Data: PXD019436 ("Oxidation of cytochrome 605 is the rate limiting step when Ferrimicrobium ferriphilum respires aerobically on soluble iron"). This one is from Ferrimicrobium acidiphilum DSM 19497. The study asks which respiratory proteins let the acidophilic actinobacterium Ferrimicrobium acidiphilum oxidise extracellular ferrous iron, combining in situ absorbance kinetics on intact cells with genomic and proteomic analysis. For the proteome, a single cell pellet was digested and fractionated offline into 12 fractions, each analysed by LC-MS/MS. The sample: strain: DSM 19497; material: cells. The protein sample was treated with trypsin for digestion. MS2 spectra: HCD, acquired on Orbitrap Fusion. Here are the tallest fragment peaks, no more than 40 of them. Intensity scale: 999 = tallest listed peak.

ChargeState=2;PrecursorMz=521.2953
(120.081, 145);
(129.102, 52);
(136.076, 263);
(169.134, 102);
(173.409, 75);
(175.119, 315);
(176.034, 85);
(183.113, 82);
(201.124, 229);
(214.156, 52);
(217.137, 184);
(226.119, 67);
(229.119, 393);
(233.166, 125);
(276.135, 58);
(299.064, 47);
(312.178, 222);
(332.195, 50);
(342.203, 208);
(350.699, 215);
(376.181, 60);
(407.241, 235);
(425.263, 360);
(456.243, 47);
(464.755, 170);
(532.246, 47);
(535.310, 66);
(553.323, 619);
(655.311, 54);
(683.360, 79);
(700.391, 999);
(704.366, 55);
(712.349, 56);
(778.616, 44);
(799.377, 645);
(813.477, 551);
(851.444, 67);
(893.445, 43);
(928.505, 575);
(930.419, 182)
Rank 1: LDLFQLHR (0.99)
Error: -0.6 ppm
From protein: Putative oxidoreductase YdbC (ydbC1, A0A0D8FVS5)
Protein positions: 124-131
Species: Ferrimicrobium acidiphilum
Assigned peaks:
| m/z | ion |
|---|---|
| 175.119 | y1 |
| 312.178 | y2 |
| 425.263 | y3 |
| 553.323 | y4 |
| 700.391 | y5 |
| 350.699 | y5++ |
| 813.477 | y6 |
| 407.241 | y6++ |
| 928.505 | y7 |
| 464.755 | y7++ |
| 229.119 | b2 |
| 342.203 | b3 |
| 535.310 | y4-H2O |
| 683.360 | y5-NH3 |
| 456.243 | y7-NH3++ |
| 201.124 | a2 |
| 276.135 | internal FQ |
| 120.081 | immonium F |